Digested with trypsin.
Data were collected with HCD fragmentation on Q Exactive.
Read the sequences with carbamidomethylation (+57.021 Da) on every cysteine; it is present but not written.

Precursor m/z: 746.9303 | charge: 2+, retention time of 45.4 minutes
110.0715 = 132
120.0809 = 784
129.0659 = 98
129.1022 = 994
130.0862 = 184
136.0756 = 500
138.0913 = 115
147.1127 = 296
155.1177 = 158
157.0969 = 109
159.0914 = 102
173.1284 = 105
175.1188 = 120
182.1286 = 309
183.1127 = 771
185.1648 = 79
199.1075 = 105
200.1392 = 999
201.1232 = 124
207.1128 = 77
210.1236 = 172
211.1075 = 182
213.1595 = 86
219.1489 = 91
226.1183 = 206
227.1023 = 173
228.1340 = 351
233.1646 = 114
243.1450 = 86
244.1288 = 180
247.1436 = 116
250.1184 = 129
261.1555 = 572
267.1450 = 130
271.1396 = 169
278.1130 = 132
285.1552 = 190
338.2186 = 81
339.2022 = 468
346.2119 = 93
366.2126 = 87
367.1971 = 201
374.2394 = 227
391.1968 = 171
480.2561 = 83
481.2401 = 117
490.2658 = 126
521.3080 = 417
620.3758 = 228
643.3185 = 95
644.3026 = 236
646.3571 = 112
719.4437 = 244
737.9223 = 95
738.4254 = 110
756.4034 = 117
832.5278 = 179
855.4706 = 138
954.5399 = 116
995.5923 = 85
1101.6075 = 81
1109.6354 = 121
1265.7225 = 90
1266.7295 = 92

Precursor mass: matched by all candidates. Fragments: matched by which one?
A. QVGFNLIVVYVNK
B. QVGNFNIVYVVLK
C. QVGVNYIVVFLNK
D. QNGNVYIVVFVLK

C, namely QVGVNYIVVFLNK.

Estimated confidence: 99%
Annotation:
a2	200.1392
y1-H2O	129.1022
imm F	120.0809
y2	261.1555
imm Y	136.0756
y4	521.3080
b2	228.1340
y1	147.1127
y6	719.4437
b6-NH3	644.3026
y5	620.3758
y3	374.2394
b4-NH3	367.1971
b3	285.1552
y1-NH3	130.0862
b2-NH3	211.1075
y2-NH3	244.1288
y7	832.5278
b2-H2O	210.1236
int(NYI)	391.1968
int(GVN)	271.1396
b8-H2O	855.4706
int(NY)	278.1130
b3-H2O	267.1450
int(NY-CO)	250.1184
int(VNYI)	490.2658
y9	1109.6354
b7-H2O	756.4034
b5-NH3	481.2401
int(VF)	247.1436
b9-H2O	954.5399
precursor-H2O 2+ isotope	738.4254
int(VG)	157.0969
precursor-H2O 2+	737.9223
b6-H2O	643.3185
int(VVF)	346.2119
y11 isotope	1266.7295
int(VF-CO)	219.1489
y11	1265.7225
b4-H2O	366.2126
int(IV)	213.1595
y2-H2O	243.1450
y8	995.5923
b5-H2O	480.2561
b10-H2O	1101.6075
int(IV-CO)	185.1648